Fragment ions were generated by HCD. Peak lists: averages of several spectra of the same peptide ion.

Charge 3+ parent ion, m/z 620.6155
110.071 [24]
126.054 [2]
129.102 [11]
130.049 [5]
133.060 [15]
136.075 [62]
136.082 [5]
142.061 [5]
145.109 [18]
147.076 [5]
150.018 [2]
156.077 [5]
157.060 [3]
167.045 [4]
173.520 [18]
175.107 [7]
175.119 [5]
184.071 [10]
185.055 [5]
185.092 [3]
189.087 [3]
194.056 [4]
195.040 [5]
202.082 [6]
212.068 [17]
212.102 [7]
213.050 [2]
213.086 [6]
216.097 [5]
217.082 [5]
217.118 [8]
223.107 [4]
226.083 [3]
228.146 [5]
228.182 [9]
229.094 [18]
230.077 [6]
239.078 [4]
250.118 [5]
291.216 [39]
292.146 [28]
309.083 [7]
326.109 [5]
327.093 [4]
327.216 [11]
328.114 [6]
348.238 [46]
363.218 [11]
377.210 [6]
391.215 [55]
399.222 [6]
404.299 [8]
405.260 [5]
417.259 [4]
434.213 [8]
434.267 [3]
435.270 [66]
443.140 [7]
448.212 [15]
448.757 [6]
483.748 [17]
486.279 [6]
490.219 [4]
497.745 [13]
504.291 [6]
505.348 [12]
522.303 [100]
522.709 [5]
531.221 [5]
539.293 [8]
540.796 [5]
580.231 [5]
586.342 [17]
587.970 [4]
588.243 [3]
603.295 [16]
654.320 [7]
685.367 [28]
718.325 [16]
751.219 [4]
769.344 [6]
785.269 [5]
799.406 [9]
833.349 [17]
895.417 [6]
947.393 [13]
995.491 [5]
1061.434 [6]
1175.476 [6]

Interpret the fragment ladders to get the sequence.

Given a precursor m/z of 620.6155 and a charge of 3+, the neutral mass equals 1858.825 Da.

y series (read from the C-terminus; start 19.018, water plus a proton):
y1 291.216: +272.198 = K(+144.10)
y2 348.238: +57.022 = G
y3 435.270: +87.032 = S
y4 522.303: +87.033 = S
y5 685.367: +163.064 = Y
y6 799.406: +114.039 = N
Gap from the last y ion to MH+: 1060.43 = a stretch that the mass alone does not identify

b fragments, read from the N-terminus, starting with one proton (1.007):
b1 292.146: +291.139 = M(+15.99) with the terminal +144.10
b2 391.215: +99.069 = V
b4 603.295: +212.080 = maybe D + P; order not shown
b5 718.325: +115.030 = D
b6 833.349: +115.024 = D
b7 947.393: +114.044 = N
b8 1061.434: +114.041 = N
b9 1175.476: +114.042 = N

Partial sequence: (+144.10)-M(+15.99)V<gap 212.080>DDNNNYSSGK(+144.10).

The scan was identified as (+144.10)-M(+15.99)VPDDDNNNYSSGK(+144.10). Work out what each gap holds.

PD accounts for the 212.080 gap (calc. 212.080).
The whole peptide comes to 1858.825 Da, against 1858.825 measured.

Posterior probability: 99%
Marked peaks:
  291.22 y1 +K(+144.10)
  348.24 y2 +G
  435.27 y3 +S
  522.30 y4 +S
  685.37 y5 +Y
  799.41 y6 +N
  292.15 b1 +(+144.10)-M(+15.99)
  391.22 b2 +V
  603.30 b4 +PD
  718.33 b5 +D
  833.35 b6 +D
  947.39 b7 +N
  1061.43 b8 +N
  1175.48 b9 +N
  417.26 y3-H2O
  504.29 y4-H2O
  327.22 b2-CH4SO
  539.29 b4-CH4SO
  654.32 b5-CH4SO
  769.34 b6-CH4SO
  363.22 a2
  185.09 internal PD-CO
  202.08 internal DN-CO
  213.09 internal PD
  229.09 internal NN
  230.08 internal DN
  328.11 internal PDD
  443.14 internal PDDD
  136.08 imm Y
  145.11 whole tag